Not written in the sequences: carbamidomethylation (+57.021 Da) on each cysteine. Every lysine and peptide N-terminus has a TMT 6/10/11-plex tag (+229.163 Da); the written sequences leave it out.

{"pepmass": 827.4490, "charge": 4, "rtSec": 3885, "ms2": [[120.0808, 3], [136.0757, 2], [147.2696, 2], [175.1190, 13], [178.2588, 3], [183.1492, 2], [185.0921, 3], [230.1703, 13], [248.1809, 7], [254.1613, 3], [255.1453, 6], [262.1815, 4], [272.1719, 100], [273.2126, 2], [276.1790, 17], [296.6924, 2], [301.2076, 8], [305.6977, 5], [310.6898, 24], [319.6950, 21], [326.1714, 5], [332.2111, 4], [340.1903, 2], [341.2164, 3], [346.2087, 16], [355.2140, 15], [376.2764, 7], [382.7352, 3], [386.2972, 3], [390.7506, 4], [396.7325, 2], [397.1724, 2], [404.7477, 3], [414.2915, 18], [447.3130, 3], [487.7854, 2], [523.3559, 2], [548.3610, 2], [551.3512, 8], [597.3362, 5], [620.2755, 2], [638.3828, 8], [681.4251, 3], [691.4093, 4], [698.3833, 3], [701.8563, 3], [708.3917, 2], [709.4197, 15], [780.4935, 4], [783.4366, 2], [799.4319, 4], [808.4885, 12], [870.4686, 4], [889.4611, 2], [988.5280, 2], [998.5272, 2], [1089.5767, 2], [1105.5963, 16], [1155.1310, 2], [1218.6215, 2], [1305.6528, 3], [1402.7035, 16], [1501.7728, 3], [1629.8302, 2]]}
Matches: {"AIHSAVPSETVLRPLYMDVQATTPLDPR": 0.99}
Modifications: only the fixed ones; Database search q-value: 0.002; Cleavage: one end was not made by the enzyme
Ions assigned:
- immonium Y, 136.0757
- y1+, 175.1190
- int(PS), 185.0921
- tag ion, 230.1703
- y2-H2O+, 254.1613
- y2-NH3+, 255.1453
- y2+, 272.1719
- a1+, 273.2126
- b3++, 276.1790
- b1+, 301.2076
- b4-H2O++, 310.6898
- b4++, 319.6950
- int(PLD), 326.1714
- b5-H2O++, 346.2087
- b5++, 355.2140
- a2+, 386.2972
- b6++, 404.7477
- b2+, 414.2915
- b8-H2O++, 487.7854
- a3+, 523.3559
- b3+, 551.3512
- y5+, 597.3362
- int(PLYMD), 620.2755
- b4+, 638.3828
- a5+, 681.4251
- b5-H2O+, 691.4093
- y6+, 698.3833
- b5+, 709.4197
- a6+, 780.4935
- y7+, 799.4319
- b6+, 808.4885
- y8+, 870.4686
- y9+, 998.5272
- b18++, 1105.5963
- b19++, 1155.1310

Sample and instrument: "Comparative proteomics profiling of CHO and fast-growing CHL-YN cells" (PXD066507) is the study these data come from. Sample source (organism): Cricetulus griseus. RIPA lysis, DTT/iodoacetamide, SP3 cleanup, on-bead trypsin digestion, TMT10plex labelling, pooling, basic reversed-phase fractionation into 24 fractions; nanoLC C18 90 min gradient, Orbitrap Fusion Lumos, data-dependent top-15 HCD MS2. Sample conditions: tmt channels: CHO-K1-IgG cells, CHL-YN-IgG cells, lung tissue (triplicates); fraction: 12. Digestion protease: trypsin. The fragmentation method was HCD, and the measurements were made on Orbitrap Fusion Lumos.